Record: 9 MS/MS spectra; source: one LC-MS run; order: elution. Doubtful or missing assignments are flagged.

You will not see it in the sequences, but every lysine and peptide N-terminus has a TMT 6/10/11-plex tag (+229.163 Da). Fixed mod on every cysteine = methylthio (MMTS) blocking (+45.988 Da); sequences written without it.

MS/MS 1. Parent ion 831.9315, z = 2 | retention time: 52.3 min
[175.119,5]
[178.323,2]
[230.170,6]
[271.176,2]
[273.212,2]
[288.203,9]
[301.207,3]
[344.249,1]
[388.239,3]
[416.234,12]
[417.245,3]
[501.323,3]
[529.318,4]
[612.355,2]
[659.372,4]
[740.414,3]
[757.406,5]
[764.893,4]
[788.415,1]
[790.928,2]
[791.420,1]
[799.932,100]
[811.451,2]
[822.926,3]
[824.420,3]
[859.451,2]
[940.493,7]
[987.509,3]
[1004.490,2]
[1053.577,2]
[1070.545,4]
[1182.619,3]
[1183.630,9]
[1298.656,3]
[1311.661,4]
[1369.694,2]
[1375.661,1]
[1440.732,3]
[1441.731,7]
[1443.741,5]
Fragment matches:
175.119  y1 +R
288.203  y2 +L
417.245  y3 +E
659.372  y5 +IE
788.415  y6 +E
859.451  y7 +A
987.509  y8 +Q
301.207  b1 +A
416.234  b2 +N(deam)
529.318  b3 +L
1004.490  b7
1375.661  b10 +IEE
271.176  y2-NH3
1070.545  y9-CH4SO
1183.630  y10-CH4SO
1298.656  y11-CH4SO
612.355  b4-CH4SO
740.414  b5-CH4SO
811.451  b6-CH4SO
940.493  b7-CH4SO
1053.577  b8-CH4SO
1182.619  b9-CH4SO
1311.661  b10-CH4SO
273.212  a1
388.239  a2
501.323  a3
799.932  precursor-CH4SO²⁺
822.926  precursor-H2O²⁺
230.170  whole tag
ID: AN(deam)LM(ox)QAEIEELR (very strong, 99%)

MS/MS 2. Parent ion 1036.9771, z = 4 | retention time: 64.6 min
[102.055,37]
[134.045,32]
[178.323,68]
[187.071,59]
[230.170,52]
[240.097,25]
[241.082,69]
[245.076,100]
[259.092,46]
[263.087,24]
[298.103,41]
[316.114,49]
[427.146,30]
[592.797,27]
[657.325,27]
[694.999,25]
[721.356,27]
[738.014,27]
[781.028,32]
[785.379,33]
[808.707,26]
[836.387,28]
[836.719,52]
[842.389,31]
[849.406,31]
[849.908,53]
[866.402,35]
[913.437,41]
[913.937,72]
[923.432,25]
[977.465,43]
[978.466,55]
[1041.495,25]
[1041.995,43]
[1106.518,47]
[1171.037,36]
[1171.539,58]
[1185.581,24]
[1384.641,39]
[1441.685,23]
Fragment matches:
134.045  y1 +D
263.087  y2 +E
592.797  b8²⁺
657.325  b9²⁺ +Q(deam)
1441.685  b10 +Q
721.356  b10²⁺
785.379  b11²⁺ +Q
849.406  b12²⁺ +Q
913.437  b13²⁺ +Q
977.465  b14²⁺ +Q
1041.495  b15²⁺ +Q
245.076  y2-H2O
1384.641  b22-NH3²⁺
298.103  internal GEE-H2O
316.114  internal GEE
102.055  immonium E
230.170  whole tag
849.908  b12²⁺ 13C
913.937  b13²⁺ 13C
1041.995  b15²⁺ 13C
ID: RAACEQLHQ(deam)QQQQQQEETTAATLLLQGEEEGEED (weak, 60%); alternatively RAACEQLHQQ(deam)QQQQQEETTAATLLLQGEEEGEED (very weak, 15%); alternatively RAACEQ(deam)LHQQQQQQQEETTAATLLLQGEEEGEED (very weak, 10%)
The site of the modification is ambiguous.

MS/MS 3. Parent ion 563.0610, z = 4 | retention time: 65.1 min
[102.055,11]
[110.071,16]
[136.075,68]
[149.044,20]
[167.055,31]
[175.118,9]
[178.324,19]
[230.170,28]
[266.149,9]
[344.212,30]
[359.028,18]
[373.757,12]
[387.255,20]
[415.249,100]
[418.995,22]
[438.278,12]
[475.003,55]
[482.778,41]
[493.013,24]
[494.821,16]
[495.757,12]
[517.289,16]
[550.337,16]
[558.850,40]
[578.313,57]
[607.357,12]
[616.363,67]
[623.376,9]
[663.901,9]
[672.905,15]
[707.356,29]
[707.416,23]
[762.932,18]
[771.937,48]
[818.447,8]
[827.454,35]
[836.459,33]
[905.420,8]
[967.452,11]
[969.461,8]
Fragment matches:
175.118  y1 +R
373.757  y4²⁺ +TLK
438.278  y5²⁺ +E
494.821  y6²⁺ +L
558.850  y7²⁺ +Q
616.363  y8²⁺ +D
672.905  y9²⁺ +L
707.416  y10²⁺ +S(-h2o)
771.937  y11²⁺ +E
836.459  y12²⁺ +E
344.212  b1 +N
415.249  b2 +A
578.313  b3 +Y
707.356  b4 +E
905.420  b6 +ES(-h2o)
550.337  y7-NH3²⁺
607.357  y8-H2O²⁺
663.901  y9-H2O²⁺
762.932  y11-H2O²⁺
827.454  y12-H2O²⁺
387.255  a2
102.055  immonium E
136.075  immonium Y
230.170  whole tag
ID: NAYEES(-h2o)LDQLETLKR (moderate, 80%); alternatively NAYEESLD(-h2o)QLETLKR (very weak, 10%)
The site of the modification is ambiguous.

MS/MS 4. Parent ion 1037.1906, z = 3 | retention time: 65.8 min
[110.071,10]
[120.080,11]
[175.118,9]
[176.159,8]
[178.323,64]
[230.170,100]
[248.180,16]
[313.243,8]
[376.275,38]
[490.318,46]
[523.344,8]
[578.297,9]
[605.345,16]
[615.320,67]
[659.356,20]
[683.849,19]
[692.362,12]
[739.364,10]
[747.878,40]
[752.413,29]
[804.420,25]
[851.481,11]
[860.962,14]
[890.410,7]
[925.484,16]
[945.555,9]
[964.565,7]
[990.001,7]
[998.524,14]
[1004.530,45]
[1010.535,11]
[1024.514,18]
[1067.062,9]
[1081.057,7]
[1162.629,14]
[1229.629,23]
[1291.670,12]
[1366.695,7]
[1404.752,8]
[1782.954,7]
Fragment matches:
376.275  y1 +K
490.318  y2 +N
605.345  y3 +D
752.413  y4 +F
851.481  y5 +V
964.565  y6 +L
659.356  b4
1229.629  b9
615.320  b9²⁺
1366.695  b10 +H
683.849  b10²⁺
747.878  b11²⁺ +Q
804.420  b12²⁺ +L
860.962  b13²⁺ +L
925.484  b14²⁺ +Q(deam)
990.001  b15²⁺ +E
1162.629  y8-H3PO4
1291.670  y9-H3PO4
1404.752  y10-H3PO4
1782.954  y13-H3PO4
739.364  b11-NH3²⁺
1024.514  b16-H3PO4²⁺
1081.057  b17-H3PO4²⁺
1004.530  precursor-H3PO4³⁺
110.071  immonium H
120.080  immonium F
230.170  whole tag
ID: SNIDRLEGDHQLLQ(deam)ES(ph)LVFDNK (strong, 90%)

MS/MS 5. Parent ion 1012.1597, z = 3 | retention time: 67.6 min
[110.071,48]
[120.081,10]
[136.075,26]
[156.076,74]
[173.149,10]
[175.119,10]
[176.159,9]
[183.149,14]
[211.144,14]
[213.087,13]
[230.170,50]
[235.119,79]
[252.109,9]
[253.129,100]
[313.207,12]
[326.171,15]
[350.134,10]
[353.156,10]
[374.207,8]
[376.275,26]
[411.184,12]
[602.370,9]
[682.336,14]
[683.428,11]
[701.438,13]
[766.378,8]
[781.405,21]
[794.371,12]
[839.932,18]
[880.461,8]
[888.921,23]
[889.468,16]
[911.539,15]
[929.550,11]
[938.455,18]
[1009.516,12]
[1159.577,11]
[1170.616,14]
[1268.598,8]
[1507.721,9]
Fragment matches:
156.076  y1 +H
253.129  y2 +P
1159.577  y10
411.184  b1 +T(ph)
682.336  b4 +TGI
781.405  b5 +V
1009.516  b7 +LD
1268.598  b10 +SGD
888.921  b15²⁺
938.455  b16²⁺ +V
235.119  y2-H2O
683.428  b5-H3PO4
911.539  b7-H3PO4
1170.616  b10-H3PO4
1507.721  b13-H2O
839.932  b15-H3PO4²⁺
889.468  b16-H3PO4²⁺
183.149  internal PI-CO
211.144  internal PI
252.109  internal HN
350.134  internal YEG
353.156  internal THN
374.207  internal PIY
110.071  immonium H
136.075  immonium Y
230.170  whole tag
ID: T(ph)TGIVLDSGDGVTHNVPIYEGYALPH (strong, 85%)

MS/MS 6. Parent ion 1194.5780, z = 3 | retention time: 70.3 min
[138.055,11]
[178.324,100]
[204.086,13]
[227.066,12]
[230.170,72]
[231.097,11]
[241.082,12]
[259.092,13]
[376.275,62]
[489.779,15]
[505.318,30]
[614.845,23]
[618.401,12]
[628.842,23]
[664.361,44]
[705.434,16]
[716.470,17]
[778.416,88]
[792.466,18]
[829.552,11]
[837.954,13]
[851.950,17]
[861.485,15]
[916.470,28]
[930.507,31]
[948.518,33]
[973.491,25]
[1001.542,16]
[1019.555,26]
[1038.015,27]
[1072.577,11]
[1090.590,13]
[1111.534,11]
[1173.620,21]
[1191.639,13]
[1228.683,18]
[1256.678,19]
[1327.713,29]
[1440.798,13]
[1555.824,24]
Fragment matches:
376.275  y1 +K
505.318  y2 +E
618.401  y3 +L
705.434  y4 +S
792.466  y5 +S
716.470  b2 +EK
829.552  b3 +L
489.779  b4²⁺ +C
861.485  y6-H3PO4
948.518  y7-H3PO4
1019.555  y8-H3PO4
1090.590  y9-H3PO4
1191.639  y10-H3PO4
230.170  whole tag
ID: EKLCYVALDFEQEM(ox)ATAASS(ph)SSLEK selected as M+2 (strong, 85%); alternatively EKLCYVALDFEQEM(ox)ATAAS(ph)SSSLEK selected as M+2 (very weak, 10%); alternatively EKLCYVALDFEQEM(ox)ATAASSS(ph)SLEK selected as M+2 (very weak, 5%)
The site of the modification is ambiguous.

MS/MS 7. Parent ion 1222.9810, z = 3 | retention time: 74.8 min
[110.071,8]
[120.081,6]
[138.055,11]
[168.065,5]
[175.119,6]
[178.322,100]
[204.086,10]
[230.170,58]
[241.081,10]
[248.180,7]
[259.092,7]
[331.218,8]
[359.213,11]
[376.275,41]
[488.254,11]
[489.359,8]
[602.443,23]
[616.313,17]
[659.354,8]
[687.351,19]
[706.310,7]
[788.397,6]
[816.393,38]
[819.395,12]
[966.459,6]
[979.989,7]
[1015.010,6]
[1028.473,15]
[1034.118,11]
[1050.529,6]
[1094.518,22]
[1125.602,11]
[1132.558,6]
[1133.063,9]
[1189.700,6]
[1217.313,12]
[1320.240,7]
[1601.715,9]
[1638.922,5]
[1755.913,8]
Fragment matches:
376.275  y1 +K
489.359  y2 +L
602.443  y3 +L
1189.700  y9
359.213  b1 +E
488.254  b2 +E
616.313  b3 +Q
687.351  b4 +A
816.393  b5 +E
1028.473  b7 +PD
1015.010  b15²⁺
1050.529  b16²⁺ +A
331.218  a1
659.354  a4
788.397  a5
230.170  whole tag
ID: EEQAEPDGTEVADKAAYLTSLNSADLLK selected as M+1 (very weak, 35%); alternatively EEQAEPDGTEVADKAAYLTSLN(deam)SADLLK (very weak, 10%)
The 1 Da shift has two readings: isotope or deamidation.

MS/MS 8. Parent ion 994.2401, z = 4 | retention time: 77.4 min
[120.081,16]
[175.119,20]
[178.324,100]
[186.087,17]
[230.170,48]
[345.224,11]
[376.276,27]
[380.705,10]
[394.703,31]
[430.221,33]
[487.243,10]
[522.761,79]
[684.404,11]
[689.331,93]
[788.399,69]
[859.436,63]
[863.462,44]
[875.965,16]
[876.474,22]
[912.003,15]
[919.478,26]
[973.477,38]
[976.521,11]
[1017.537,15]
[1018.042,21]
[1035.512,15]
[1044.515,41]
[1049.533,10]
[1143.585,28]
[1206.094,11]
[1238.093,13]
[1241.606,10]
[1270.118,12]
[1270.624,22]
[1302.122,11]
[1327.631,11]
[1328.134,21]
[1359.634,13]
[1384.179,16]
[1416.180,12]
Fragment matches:
175.119  y1 +R
345.224  y3 +AV
863.462  y7
1035.512  y9 +GD
875.965  y14²⁺
919.478  y15²⁺ +S
1049.533  y17²⁺ +M(ox)L
1238.093  y20²⁺ +DCI
1302.122  y22²⁺ +GA
1359.634  y23²⁺ +D
1416.180  y24²⁺ +L
689.331  b5
788.399  b6 +V
859.436  b7 +A
973.477  b8 +N
1044.515  b9 +A
1143.585  b10 +V
1017.537  y17-CH4SO²⁺
1206.094  y20-CH4SO²⁺
1270.118  y22-CH4SO²⁺
1327.631  y23-CH4SO²⁺
1384.179  y24-CH4SO²⁺
186.087  internal AN
230.170  whole tag
876.474  y14²⁺ 13C
1018.042  y17-CH4SO²⁺ 13C
1270.624  y22-CH4SO²⁺ 13C
1328.134  y23-CH4SO²⁺ 13C
ID: AEGSDVANAVLDGADCIM(ox)LSGETAKGDYP(ox)LEAVR (very weak, 25%)

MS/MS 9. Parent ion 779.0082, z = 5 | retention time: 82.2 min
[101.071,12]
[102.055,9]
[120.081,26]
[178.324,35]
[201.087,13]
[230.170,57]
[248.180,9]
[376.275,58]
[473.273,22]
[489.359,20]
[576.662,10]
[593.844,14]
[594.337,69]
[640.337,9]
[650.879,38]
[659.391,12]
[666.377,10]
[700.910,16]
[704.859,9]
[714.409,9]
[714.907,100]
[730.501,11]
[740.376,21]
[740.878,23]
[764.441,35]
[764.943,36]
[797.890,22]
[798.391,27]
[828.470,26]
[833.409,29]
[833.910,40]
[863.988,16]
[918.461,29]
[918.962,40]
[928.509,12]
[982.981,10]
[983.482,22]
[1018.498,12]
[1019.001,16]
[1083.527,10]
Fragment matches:
376.275  y1 +K
489.359  y2 +I
730.501  y4 +QL
640.337  y8²⁺
704.859  y9²⁺ +E
740.376  y10²⁺ +A
797.890  y11²⁺ +D
833.409  y12²⁺ +A
918.461  y14²⁺ +GL
982.981  y15²⁺ +E
1018.498  y16²⁺ +A
473.273  b4²⁺
594.337  b6²⁺ +LQ(deam)
650.879  b7²⁺ +L
714.907  b8²⁺ +Q
764.441  b9²⁺ +V
828.470  b10²⁺ +Q
863.988  b11²⁺ +A
928.509  b12²⁺ +E
201.087  internal AE
101.071  immonium Q
102.055  immonium E
230.170  whole tag
740.878  y10²⁺ 13C
764.943  b9²⁺ 13C
798.391  y11²⁺ 13C
833.910  y12²⁺ 13C
918.962  y14²⁺ 13C
983.482  y15²⁺ 13C
1019.001  y16²⁺ 13C
ID: EKNDLQ(deam)LQVQAEAEGLADAEERCDQLIK (moderate, 80%); alternatively EKNDLQLQ(deam)VQAEAEGLADAEERCDQLIK (very weak, 10%); alternatively EKN(deam)DLQLQVQAEAEGLADAEERCDQLIK (very weak, 5%)
The site of the modification is ambiguous.

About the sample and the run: The sample is from Mus musculus. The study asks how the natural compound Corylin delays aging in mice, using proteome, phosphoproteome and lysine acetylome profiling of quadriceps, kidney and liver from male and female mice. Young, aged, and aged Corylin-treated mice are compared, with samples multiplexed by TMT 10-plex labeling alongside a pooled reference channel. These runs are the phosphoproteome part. Digestion: trypsin. Instrument of acquisition: Orbitrap Fusion Lumos.